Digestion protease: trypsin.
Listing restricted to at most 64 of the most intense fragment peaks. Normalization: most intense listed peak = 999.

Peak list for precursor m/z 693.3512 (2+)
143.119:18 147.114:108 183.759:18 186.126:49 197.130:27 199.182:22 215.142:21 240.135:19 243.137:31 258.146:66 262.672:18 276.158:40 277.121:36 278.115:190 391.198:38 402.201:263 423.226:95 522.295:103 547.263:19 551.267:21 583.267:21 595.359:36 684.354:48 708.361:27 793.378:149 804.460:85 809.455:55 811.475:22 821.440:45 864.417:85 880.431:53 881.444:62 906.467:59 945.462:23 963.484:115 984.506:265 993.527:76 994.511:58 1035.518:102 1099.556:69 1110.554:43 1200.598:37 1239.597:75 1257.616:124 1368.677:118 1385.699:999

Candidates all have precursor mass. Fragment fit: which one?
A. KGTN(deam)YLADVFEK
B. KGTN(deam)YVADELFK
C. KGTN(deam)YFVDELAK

Final answer: A, KGTN(deam)YLADVFEK. The number of matched b and y ions is 15 for A, 8 for B and 8 for C.

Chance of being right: 99%
Fragment matches: {"147.114": "y1", "186.126": "b2", "258.146": "y2-H2O", "276.158": "y2", "277.121": "internal FE", "402.201": "b4", "423.226": "y3", "522.295": "y4", "547.263": "b10-NH3²⁺", "684.354": "precursor-H2O²⁺", "708.361": "y6", "821.440": "y7", "864.417": "b8", "963.484": "b9", "984.506": "y8", "1110.554": "b10", "1200.598": "y10", "1239.597": "b11", "1257.616": "y11", "1385.699": "precursor"}